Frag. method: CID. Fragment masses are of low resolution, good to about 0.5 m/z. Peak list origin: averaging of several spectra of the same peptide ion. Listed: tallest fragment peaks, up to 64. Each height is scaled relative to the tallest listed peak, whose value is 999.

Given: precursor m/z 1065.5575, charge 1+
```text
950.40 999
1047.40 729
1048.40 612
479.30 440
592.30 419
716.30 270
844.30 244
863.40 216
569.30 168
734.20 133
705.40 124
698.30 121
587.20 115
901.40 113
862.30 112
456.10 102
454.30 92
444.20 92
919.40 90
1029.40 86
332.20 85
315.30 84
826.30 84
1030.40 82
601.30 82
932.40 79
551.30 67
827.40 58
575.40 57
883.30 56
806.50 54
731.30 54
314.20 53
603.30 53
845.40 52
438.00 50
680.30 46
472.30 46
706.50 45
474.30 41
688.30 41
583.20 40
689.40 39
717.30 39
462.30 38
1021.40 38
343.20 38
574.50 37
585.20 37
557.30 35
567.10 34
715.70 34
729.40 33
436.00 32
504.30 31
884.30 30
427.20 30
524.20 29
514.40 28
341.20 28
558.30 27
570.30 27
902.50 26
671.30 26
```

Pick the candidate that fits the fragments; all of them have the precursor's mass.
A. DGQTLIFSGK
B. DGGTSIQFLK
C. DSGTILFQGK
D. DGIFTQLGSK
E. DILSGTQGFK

Candidate C.

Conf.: very high, 99%
Peak labels: y9 = 950.40 | precursor-H2O = 1047.40 | y4 = 479.30 | y5 = 592.30 | b7-H2O = 716.30 | b8-H2O = 844.30 | y8 = 863.40 | b6-H2O = 569.30 | b7 = 734.20 | y6 = 705.40 | b6 = 587.20 | b9-H2O = 901.40 | b8 = 862.30 | b5-H2O = 456.10 | b9 = 919.40 | y3 = 332.20 | b8-H2O isotope = 845.40 | y6 isotope = 706.50 | b7-H2O isotope = 717.30 | b6-H2O isotope = 570.30 | b9-H2O isotope = 902.50